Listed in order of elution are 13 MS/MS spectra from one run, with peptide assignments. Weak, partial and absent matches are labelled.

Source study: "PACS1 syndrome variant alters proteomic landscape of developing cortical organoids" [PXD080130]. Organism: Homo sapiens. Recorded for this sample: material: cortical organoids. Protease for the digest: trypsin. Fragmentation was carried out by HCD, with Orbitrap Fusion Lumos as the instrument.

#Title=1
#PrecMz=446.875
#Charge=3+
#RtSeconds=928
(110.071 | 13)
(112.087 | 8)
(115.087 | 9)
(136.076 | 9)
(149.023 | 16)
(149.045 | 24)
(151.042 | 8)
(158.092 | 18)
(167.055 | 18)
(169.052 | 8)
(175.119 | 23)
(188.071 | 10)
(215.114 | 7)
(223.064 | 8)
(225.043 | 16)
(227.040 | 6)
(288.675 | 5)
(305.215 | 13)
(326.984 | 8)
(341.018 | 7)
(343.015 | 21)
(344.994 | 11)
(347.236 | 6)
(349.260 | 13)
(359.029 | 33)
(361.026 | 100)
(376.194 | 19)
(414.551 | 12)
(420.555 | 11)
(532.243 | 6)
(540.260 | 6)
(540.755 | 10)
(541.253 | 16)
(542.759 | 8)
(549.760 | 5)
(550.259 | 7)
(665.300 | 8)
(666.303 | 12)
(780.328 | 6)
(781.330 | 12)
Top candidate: [+304.2071]-RDGS[+79.9663]YGSGR 0.90 / [+304.2071]-RDGSYGS[+79.9663]GR 0.05
Protein's organism: Homo sapiens; Residues the ladder does not order: R1-D2, G3-Y5, G6-G8
Ions assigned, taking the likeliest candidate:
175.119: y1
376.194: y4
288.675: b2²⁺
158.092: y1-NH3
215.114: y2-NH3
665.300: y7-H3PO4
780.328: y8-H3PO4
112.087: imm R-NH3
136.076: imm Y
305.215: intact tag

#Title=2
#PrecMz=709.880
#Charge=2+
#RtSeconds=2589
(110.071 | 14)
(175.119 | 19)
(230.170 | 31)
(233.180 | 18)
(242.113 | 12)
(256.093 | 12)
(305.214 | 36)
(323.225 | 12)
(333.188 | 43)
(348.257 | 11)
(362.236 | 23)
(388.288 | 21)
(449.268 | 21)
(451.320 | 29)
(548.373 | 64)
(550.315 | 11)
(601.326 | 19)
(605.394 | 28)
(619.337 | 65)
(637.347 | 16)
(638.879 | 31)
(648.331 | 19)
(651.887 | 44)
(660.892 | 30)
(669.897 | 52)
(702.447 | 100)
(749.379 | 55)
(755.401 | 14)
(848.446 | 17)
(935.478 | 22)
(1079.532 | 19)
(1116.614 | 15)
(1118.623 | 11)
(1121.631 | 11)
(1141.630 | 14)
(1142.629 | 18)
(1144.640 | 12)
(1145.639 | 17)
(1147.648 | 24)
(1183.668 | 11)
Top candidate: [+304.2071]-GSTS[+79.9663]PGPK[+304.2071] 0.99
Protein's organism: Homo sapiens; Residues the ladder does not order: none
Ions assigned:
451.320: y1
548.373: y2
605.394: y3
702.447: y4
362.236: b1
449.268: b2
550.315: b3
619.337: b4-H3PO4
660.892: p-H3PO4²⁺
305.214: intact tag

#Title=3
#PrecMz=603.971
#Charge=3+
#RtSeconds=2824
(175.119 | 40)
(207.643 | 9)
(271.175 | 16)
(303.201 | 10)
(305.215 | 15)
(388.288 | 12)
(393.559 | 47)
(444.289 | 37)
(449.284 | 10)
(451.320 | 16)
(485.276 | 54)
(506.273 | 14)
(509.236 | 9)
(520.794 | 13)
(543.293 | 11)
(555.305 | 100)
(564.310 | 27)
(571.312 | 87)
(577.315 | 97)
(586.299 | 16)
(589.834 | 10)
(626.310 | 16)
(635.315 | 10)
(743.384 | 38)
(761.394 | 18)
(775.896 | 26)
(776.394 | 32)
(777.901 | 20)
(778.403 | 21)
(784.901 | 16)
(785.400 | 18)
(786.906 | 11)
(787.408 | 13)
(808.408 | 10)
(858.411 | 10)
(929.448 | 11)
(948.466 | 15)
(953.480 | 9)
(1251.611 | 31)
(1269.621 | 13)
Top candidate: [+304.2071]-RPPQADAS[+79.9663]PPYAR 0.99
Protein's organism: Homo sapiens; Residues the ladder does not order: R1-D6, S8-P9, P10-A12
Ions assigned:
175.119: y1
506.273: y4
485.276: b6²⁺
520.794: b7²⁺
586.299: y5-NH3
743.384: y7-H3PO4
858.411: y8-H3PO4
929.448: y9-H3PO4
1251.611: y12-H3PO4
626.310: y12-H3PO4²⁺
271.175: b2-NH3²⁺
555.305: b8-H3PO4²⁺
571.312: p-H3PO4³⁺
509.236: PPQAD internal
305.215: intact tag

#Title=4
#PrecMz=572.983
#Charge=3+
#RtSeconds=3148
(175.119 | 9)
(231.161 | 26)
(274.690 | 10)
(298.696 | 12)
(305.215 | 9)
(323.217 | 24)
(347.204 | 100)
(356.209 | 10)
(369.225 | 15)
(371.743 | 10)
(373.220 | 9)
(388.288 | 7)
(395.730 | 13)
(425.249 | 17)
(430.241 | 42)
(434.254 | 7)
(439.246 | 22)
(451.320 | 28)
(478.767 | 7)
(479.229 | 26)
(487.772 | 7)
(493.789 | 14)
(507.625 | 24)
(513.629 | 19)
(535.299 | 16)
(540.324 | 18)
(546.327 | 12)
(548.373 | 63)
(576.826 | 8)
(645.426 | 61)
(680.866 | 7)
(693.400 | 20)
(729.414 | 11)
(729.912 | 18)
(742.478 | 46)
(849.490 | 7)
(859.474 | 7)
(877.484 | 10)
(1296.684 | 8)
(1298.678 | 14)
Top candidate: [+304.2071]-RYS[+79.9663]PSPPPK[+304.2071] 0.98
Protein's organism: Homo sapiens; Residues the ladder does not order: Y2-S5
Ions assigned:
451.320: y1
548.373: y2
274.690: y2²⁺
645.426: y3
323.217: y3²⁺
742.478: y4
371.743: y4²⁺
231.161: b1²⁺
693.400: b3-H3PO4
347.204: b3-H3PO4²⁺
395.730: b4-H3PO4²⁺
877.484: b5-H3PO4
439.246: b5-H3PO4²⁺
479.229: b5-H2O²⁺
487.772: b6-H3PO4²⁺
540.324: p-H3PO4³⁺
305.215: intact tag

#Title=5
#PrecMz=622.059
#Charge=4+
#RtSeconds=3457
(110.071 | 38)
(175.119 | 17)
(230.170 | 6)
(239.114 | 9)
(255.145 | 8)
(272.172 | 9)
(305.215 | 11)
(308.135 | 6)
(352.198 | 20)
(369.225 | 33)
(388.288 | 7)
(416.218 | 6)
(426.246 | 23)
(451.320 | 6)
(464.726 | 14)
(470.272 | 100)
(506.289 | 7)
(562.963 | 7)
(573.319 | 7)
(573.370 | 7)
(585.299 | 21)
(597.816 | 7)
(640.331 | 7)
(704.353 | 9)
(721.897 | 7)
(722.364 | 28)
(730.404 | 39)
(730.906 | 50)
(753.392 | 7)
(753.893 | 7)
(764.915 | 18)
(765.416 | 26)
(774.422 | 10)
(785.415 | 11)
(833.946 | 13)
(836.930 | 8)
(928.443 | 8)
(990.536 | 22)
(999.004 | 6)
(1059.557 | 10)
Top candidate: [+304.2071]-SGGDTHS[+79.9663]PPRGLGPSIDTPPR 0.99
Protein's organism: Homo sapiens; Residues the ladder does not order: S1-G3, D4-T5, H6-S7, P8-P14, S15-I16
Ions assigned:
175.119: y1
272.172: y2
369.225: y3
470.272: y4
585.299: y5
785.415: y7
730.404: y14²⁺
506.289: b3
722.364: b5
255.145: y2-NH3
352.198: y3-NH3
721.897: y14-NH3²⁺
764.915: y15-H3PO4²⁺
704.353: b5-H2O
928.443: b7-H3PO4
464.726: b7-H3PO4²⁺
753.392: b13-H3PO4²⁺
239.114: TH internal
110.071: imm H
305.215: intact tag
730.906: y14²⁺ iso1
753.893: b13-H3PO4²⁺ iso1
765.416: y15-H3PO4²⁺ iso1

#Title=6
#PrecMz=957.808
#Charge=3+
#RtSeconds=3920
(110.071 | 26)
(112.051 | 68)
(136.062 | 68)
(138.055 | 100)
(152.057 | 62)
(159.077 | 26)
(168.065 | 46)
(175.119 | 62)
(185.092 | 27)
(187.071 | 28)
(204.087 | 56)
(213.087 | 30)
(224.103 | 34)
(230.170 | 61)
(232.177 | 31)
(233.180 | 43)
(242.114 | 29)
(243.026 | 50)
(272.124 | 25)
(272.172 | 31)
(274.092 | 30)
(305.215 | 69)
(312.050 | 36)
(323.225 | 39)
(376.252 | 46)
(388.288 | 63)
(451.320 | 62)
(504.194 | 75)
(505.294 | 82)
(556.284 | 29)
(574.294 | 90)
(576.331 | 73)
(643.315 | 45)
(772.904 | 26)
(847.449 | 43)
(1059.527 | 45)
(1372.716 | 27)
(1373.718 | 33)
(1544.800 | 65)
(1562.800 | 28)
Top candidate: [+304.2071]-AEAPSSPDVAPAGK[+304.2071]EDS[+79.9663]PSASGR 0.85
Protein's organism: Homo sapiens; Residues the ladder does not order: P4-S6, P7-D8, V9-S17, P18-G22
Ions assigned:
175.119: y1
574.294: y6
376.252: b1
505.294: b2
576.331: b3
847.449: b6
1059.527: b8
556.284: y6-H2O
643.315: y7-H3PO4
1544.800: y13-H3PO4
772.904: y13-H3PO4²⁺
272.124: PSS internal
305.215: intact tag

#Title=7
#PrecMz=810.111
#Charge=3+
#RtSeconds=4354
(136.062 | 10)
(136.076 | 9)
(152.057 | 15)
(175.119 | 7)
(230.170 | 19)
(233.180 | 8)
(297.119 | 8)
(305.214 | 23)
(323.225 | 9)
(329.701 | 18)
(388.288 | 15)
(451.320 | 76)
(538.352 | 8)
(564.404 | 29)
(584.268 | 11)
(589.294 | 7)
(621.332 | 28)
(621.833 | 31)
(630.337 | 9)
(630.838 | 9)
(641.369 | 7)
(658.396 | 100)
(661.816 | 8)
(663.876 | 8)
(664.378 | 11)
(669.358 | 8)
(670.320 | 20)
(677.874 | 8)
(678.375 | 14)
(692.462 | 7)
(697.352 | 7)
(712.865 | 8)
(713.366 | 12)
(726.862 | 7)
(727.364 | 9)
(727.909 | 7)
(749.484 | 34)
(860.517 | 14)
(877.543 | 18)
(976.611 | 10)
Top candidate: [+304.2071]-ARGS[+79.9663]PPTSSNIVQGQIK[+304.2071] 0.95
Protein's organism: Homo sapiens; Residues the ladder does not order: A1-N10
Ions assigned:
451.320: y1
564.404: y2
692.462: y3
749.484: y4
877.543: y5
976.611: y6
670.320: b10²⁺
726.862: b11²⁺
860.517: y5-NH3
658.396: b4-H3PO4
329.701: b4-H3PO4²⁺
621.332: b10-H3PO4²⁺
677.874: b11-H3PO4²⁺
584.268: PPTSSN internal
305.214: intact tag
621.833: b10-H3PO4²⁺ iso1
727.364: b11²⁺ iso1

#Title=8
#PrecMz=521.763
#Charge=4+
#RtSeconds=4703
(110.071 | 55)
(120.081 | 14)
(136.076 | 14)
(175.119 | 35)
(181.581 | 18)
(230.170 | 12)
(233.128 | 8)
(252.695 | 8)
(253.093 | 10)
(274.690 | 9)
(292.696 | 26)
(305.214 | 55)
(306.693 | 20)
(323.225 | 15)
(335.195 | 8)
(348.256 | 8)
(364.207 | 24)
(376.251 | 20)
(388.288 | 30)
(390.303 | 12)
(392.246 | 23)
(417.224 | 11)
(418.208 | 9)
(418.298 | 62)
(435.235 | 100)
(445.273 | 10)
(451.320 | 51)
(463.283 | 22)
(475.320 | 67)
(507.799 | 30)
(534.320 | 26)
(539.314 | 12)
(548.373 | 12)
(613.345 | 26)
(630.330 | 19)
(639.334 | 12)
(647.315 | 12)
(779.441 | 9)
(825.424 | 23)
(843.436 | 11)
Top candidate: [+304.2071]-LGHDPYRLT[+79.9663]PDPYR 0.98
Protein's organism: Homo sapiens; Residues the ladder does not order: P5-T9, P10-D11, P12-Y13
Ions assigned:
175.119: y1
435.235: y3
647.315: y5
418.298: b1
475.320: b2
306.693: b3²⁺
364.207: b4²⁺
417.224: y3-H2O
418.208: y3-NH3
843.436: y7-H3PO4
630.330: y10-H3PO4²⁺
390.303: a1
253.093: HD internal
110.071: imm H
136.076: imm Y
305.214: intact tag

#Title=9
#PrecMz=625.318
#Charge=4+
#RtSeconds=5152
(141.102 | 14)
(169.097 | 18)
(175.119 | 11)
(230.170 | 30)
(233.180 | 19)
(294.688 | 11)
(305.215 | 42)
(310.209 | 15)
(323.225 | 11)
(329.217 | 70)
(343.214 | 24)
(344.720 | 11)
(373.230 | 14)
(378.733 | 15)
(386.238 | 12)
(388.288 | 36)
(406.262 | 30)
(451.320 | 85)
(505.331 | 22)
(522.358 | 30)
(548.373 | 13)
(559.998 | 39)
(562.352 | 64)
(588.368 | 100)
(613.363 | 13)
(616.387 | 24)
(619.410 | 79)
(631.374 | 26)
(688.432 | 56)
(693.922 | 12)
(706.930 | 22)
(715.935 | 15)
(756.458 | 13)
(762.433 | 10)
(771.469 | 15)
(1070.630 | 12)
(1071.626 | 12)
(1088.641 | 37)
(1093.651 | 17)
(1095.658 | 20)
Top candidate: [+304.2071]-VRS[+79.9663]Y[+79.9663]ESQMVIRPHK[+304.2071] 0.20 / [+304.2071]-VRSY[+79.9663]ES[+79.9663]QMVIRPHK[+304.2071] 0.20 / [+304.2071]-VRS[+79.9663]YES[+79.9663]QMVIRPHK[+304.2071] 0.15
Ions assigned, taking the likeliest candidate:
451.320: y1
588.368: y2
294.688: y2²⁺
343.214: y3²⁺
305.215: intact tag

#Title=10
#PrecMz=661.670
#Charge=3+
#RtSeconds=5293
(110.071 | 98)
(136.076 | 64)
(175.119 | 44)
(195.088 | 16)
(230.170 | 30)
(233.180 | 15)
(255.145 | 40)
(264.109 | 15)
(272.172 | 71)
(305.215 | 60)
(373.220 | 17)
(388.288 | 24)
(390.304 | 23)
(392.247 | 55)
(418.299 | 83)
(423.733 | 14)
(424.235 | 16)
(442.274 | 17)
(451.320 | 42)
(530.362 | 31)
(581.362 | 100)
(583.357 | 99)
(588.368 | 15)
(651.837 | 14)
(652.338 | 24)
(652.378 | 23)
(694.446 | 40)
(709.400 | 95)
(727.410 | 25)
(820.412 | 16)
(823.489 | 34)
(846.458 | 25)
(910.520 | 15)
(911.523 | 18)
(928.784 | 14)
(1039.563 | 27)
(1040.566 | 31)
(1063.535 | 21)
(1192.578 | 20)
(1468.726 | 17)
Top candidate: [+304.2071]-IYLESEHGS[+79.9663]PLTPR 0.99
Protein's organism: Homo sapiens; Residues the ladder does not order: H7-S9, P10-L11
Ions assigned:
175.119: y1
272.172: y2
373.220: y3
583.357: y5
418.299: b1
581.362: b2
694.446: b3
823.489: b4
910.520: b5
1039.563: b6
255.145: y2-NH3
652.378: y6-H3PO4
709.400: y7-H3PO4
846.458: y8-H3PO4
423.733: y8-H3PO4²⁺
651.837: b9-H3PO4²⁺
390.304: a1
195.088: HG internal
110.071: imm H
136.076: imm Y
305.215: intact tag
1040.566: b6 iso1

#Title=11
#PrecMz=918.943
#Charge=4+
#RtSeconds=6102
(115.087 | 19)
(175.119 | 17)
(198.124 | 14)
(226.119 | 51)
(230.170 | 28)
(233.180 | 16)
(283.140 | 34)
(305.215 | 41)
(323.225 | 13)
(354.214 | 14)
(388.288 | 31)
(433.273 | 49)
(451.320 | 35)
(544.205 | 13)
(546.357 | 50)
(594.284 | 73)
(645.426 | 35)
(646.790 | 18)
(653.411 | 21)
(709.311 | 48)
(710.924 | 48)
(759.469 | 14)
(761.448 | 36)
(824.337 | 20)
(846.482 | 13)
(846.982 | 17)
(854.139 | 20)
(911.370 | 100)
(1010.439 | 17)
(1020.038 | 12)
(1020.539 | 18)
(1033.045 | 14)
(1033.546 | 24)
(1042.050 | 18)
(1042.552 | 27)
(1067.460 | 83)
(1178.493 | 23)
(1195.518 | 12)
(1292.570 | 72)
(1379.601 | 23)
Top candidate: [+304.2071]-QLVNNK[+304.2071]DTTS[+79.9663]FEDISPQGVSDDSSTGSR 0.55 / [+304.2071]-QLVNNK[+304.2071]DTT[+79.9663]SFEDISPQGVSDDSSTGSR 0.35 / [+304.2071]-QLVNNK[+304.2071]DT[+79.9663]TSFEDISPQGVSDDSSTGSR 0.05
Protein's organism: Homo sapiens
Ions assigned, taking the likeliest candidate:
175.119: y1
594.284: y6
709.311: y7
824.337: y8
911.370: y9
1010.439: y10
1067.460: y11
1195.518: y12
1292.570: y13
646.790: y13²⁺
1379.601: y14
433.273: b1
546.357: b2
645.426: b3
759.469: b4
653.411: b6²⁺
710.924: b7²⁺
761.448: b8²⁺
1178.493: y12-NH3
846.482: b10-H3PO4²⁺
1042.050: b13-H3PO4²⁺
198.124: PQ-CO internal
226.119: PQ internal
283.140: PQG internal
305.215: intact tag
846.982: b10-H3PO4²⁺ iso1
1042.552: b13-H3PO4²⁺ iso1

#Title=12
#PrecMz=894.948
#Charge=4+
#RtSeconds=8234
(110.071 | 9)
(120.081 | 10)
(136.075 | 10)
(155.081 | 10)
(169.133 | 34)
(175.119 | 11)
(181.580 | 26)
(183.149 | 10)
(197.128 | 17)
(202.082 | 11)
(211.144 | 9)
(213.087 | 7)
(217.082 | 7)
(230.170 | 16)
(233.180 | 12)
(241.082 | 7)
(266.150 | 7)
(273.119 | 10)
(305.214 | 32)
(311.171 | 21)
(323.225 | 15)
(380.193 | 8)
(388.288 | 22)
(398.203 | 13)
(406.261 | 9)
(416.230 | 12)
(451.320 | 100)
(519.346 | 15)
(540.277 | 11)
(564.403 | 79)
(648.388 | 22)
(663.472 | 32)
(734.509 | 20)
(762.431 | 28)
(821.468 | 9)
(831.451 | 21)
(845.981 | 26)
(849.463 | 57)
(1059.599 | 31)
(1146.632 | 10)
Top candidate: [+304.2071]-TLENSPISSC[+57.0215]DTSDTEGPVPVNS[+79.9663]AAVLK[+304.2071] 0.35 / [+304.2071]-TLENSPISS[+79.9663]C[+57.0215]DTSDTEGPVPVNSAAVLK[+304.2071] 0.20 / [+304.2071]-TLENSPISSC[+57.0215]DTS[+79.9663]DTEGPVPVNSAAVLK[+304.2071] 0.15 / [+304.2071]-TLENSPISSC[+57.0215]DT[+79.9663]SDTEGPVPVNSAAVLK[+304.2071] 0.10
Ions assigned, taking the likeliest candidate:
451.320: y1
564.403: y2
663.472: y3
734.509: y4
406.261: b1
519.346: b2
648.388: b3
762.431: b4
849.463: b5
1059.599: b7
1146.632: b8
831.451: b5-H2O
821.468: a5
155.081: GP internal
169.133: PV-CO internal
183.149: PI-CO internal
197.128: PV internal
202.082: NS internal
211.144: PI internal
217.082: DT internal
311.171: PVN internal
305.214: intact tag

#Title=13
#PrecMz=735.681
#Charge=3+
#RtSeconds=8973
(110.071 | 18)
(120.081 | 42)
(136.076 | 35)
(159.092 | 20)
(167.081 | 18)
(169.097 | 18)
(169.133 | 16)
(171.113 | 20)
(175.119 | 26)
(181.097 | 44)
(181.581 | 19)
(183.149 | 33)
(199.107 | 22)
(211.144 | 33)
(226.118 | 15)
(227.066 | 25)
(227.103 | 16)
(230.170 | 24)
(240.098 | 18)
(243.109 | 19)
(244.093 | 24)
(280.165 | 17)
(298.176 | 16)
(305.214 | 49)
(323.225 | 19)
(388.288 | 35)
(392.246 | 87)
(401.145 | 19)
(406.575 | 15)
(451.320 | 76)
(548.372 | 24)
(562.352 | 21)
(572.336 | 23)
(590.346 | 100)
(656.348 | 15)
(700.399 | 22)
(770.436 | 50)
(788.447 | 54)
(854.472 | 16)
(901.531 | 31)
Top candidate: [+304.2071]-SPTPTLPLS[+79.9663]TSSFDEQN 0.25 / [+304.2071]-SPTPTLPLSTSS[+79.9663]FDEQN 0.25 / [+304.2071]-SPTPTLPLSTS[+79.9663]SFDEQN 0.20 / [+304.2071]-SPTPTLPLST[+79.9663]SSFDEQN 0.15
Protein's organism: Homo sapiens
Ions assigned, taking the likeliest candidate:
392.246: b1
590.346: b3
788.447: b5
901.531: b6
243.109: y2-H2O
244.093: y2-NH3
572.336: b3-H2O
770.436: b5-H2O
562.352: a3
120.081: imm F
305.214: intact tag